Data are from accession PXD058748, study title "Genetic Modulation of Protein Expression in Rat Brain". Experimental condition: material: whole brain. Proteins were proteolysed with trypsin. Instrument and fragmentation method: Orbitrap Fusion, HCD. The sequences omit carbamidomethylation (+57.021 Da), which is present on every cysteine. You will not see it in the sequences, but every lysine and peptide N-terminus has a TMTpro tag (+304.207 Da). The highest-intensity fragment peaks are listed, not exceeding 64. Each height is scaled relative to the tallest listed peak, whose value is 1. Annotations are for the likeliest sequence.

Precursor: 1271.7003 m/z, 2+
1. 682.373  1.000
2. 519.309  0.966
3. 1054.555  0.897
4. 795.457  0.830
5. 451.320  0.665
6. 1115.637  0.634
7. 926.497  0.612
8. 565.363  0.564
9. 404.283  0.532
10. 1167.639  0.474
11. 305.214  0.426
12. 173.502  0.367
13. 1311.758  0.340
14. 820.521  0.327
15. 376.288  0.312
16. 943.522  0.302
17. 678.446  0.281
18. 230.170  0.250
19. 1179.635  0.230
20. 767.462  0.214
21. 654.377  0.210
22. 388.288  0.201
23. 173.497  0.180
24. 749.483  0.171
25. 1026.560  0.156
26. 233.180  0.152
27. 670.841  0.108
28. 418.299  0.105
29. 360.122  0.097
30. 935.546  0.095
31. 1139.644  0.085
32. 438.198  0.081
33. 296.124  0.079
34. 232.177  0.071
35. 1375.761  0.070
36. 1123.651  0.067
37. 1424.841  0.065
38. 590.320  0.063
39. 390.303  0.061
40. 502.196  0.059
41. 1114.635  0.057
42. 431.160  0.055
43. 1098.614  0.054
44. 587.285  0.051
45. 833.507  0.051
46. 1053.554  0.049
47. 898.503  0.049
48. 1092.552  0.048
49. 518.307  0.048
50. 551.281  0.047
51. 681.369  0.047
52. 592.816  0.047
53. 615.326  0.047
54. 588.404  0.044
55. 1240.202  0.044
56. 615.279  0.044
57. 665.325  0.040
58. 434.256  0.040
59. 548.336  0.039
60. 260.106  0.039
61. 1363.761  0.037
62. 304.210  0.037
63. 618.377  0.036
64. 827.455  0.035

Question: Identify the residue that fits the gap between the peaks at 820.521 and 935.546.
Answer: Delta = 115.025; match: aspartate (D) (residue mass 115.027).

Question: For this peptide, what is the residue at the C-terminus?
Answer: Lysine, K.

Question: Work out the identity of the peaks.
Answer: 682.373 = b3, 519.309 = b2, 1054.555 = b6, 795.457 = b4, 451.320 = y1, 1115.637 = y8-CH4SO, 926.497 = b5, 565.363 = y2, 404.283 = b1, 1167.639 = b7, 305.214 = tag ion, 1311.758 = y10-CH4SO, 820.521 = y5, 376.288 = a1, 678.446 = y3, 1179.635 = y8, 767.462 = a4, 654.377 = a3, 749.483 = y4, 1026.560 = a6, 360.122 = int. PM(+15.99)D, 935.546 = y6, 1139.644 = a7, 1375.761 = y10, 1424.841 = y11-CH4SO, 590.320 = y8²⁺, 502.196 = int. PM(+15.99)DAA, 431.160 = int. PM(+15.99)DA, 898.503 = a5, 615.279 = int. PM(+15.99)DAAL, 548.336 = y2-NH3, 260.106 = int. MQ, 1363.761 = b9

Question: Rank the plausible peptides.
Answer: VDYIMQLPVPM(+15.99)DAALNK
Confidence: 0.99

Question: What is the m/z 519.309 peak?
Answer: The m/z 519.309 peak is b2, meaning the first 2 residues (VD), charge 1+.